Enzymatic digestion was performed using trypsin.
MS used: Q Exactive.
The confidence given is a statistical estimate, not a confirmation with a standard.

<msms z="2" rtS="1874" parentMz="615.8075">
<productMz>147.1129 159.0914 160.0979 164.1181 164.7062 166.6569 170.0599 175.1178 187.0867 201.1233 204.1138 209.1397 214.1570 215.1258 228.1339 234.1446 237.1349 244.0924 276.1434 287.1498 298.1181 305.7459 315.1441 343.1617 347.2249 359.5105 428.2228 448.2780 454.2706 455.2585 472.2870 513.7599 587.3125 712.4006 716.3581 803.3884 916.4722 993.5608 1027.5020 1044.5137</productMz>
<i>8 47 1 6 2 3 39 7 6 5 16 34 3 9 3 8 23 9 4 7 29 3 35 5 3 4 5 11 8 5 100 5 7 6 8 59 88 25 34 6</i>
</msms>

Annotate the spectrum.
{"y1": 175.1178, "y4": 472.2870, "y5": 587.3125, "y6": 716.3581, "y7": 803.3884, "y8": 916.4722, "y9": 1044.5137, "b2": 315.1441, "b3": 428.2228, "y4-H2O": 454.2706, "y4-NH3": 455.2585, "y9-NH3": 1027.5020, "y9-H2O(2+)": 513.7599, "b2-NH3": 298.1181, "a2": 287.1498, "int. IS": 201.1233, "imm. W": 159.0914}

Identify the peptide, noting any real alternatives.
1. WQISEDPSLR | almost certain

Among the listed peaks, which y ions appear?
y1, y4, y5, y6, y7, y8 and y9.

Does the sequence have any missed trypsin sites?
The peptide contains none.

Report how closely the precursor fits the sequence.
m/z calculated: 615.8093. Resulting error: -2.9 ppm.